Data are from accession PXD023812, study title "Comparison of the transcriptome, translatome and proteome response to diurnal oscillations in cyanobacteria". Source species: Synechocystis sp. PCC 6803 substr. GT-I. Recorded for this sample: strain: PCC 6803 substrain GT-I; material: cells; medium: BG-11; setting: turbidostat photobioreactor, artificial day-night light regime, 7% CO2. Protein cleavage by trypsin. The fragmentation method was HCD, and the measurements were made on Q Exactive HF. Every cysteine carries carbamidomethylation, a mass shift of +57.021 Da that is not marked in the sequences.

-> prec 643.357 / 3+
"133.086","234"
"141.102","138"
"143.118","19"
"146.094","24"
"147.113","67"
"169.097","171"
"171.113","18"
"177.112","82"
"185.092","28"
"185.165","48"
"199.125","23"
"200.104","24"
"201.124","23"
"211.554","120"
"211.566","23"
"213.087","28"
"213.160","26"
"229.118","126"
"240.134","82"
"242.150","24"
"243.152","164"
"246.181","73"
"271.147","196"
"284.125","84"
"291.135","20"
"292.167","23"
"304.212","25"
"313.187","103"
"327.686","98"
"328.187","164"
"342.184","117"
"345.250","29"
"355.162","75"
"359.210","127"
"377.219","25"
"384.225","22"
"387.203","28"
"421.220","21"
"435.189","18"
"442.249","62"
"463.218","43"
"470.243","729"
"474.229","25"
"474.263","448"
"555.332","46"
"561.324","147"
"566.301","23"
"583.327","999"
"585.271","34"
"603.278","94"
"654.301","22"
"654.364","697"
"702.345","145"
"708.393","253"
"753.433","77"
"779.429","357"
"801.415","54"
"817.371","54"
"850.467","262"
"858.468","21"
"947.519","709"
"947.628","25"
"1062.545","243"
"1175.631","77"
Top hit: [+26.0157]-MLAQLAVLDPAAFSEVVK, fairly confident, 90%
PTMs: an acetaldehyde adduct on the N-terminus | Backbone bonds with an ion: 15 of 17 | From protein: Large ribosomal subunit protein bL20 (rplT, P48957) | Organism: Synechocystis sp. | Measured neutral mass: 1927.049 Da | Order not fixed by the main ion series: M1-L2, S14-E15
Peak labels:
| m/z | ion |
|---|---|
| 147.113 | y1 |
| 246.181 | y2 |
| 345.250 | y3 |
| 561.324 | y5 |
| 708.393 | y6 |
| 779.429 | y7 |
| 850.467 | y8 |
| 947.519 | y9 |
| 474.263 | y9²⁺ |
| 1062.545 | y10 |
| 1175.631 | y11 |
| 271.147 | b2 |
| 342.184 | b3 |
| 470.243 | b4 |
| 583.327 | b5 |
| 654.364 | b6 |
| 753.433 | b7 |
| 566.301 | b5-NH3 |
| 243.152 | a2 |
| 442.249 | a4 |
| 555.332 | a5 |
| 141.102 | internal PA-CO |
| 143.118 | internal AV-CO |
| 169.097 | internal PA |
| 171.113 | internal AV |
| 185.092 | internal DP-CO |
| 185.165 | internal VL-CO |
| 200.104 | internal AQ |
| 201.124 | internal LD-CO |
| 213.087 | internal DP |
| 213.160 | internal VL |
| 229.118 | internal LD |
| 240.134 | internal PAA |
| 242.150 | internal QL |
| 284.125 | internal DPA |
| 313.187 | internal LAQ |
| 328.187 | internal VLD |
| 355.162 | internal DPAA |
| 384.225 | internal AQLA |
| 387.203 | internal PAAF |
| 435.189 | internal AFSE |
| 463.218 | internal FSEV |
| 603.278 | internal PAAFSE |